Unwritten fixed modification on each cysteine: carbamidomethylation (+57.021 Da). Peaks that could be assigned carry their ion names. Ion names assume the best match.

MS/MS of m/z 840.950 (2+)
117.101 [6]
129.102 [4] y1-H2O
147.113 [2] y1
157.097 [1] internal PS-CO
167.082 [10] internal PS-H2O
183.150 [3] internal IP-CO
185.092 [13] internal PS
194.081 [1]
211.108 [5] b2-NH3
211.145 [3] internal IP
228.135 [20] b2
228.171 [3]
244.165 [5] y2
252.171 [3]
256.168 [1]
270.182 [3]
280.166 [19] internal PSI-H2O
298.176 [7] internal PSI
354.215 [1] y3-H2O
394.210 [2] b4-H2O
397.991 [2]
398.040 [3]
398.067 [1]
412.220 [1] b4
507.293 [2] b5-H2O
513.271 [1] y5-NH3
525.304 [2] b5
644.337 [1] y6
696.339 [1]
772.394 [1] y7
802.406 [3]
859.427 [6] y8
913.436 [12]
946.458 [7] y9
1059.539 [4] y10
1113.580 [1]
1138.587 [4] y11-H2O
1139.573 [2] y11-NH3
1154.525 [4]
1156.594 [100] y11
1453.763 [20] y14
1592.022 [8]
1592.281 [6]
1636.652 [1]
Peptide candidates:
- VQPSIPLSSQNSAQPK [firm, 99%]
PTMs: none | Calculated monoisotopic mass: 1679.8842 Da | Share of listed intensity explained: 81% | Measured neutral mass: 1679.885 Da

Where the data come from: In terms of species, the sample is from Schistosoma mansoni. Recorded for this sample: material: esophageal fragment; time: adult, 45 days after mouse infection. The enzyme used for digestion was trypsin.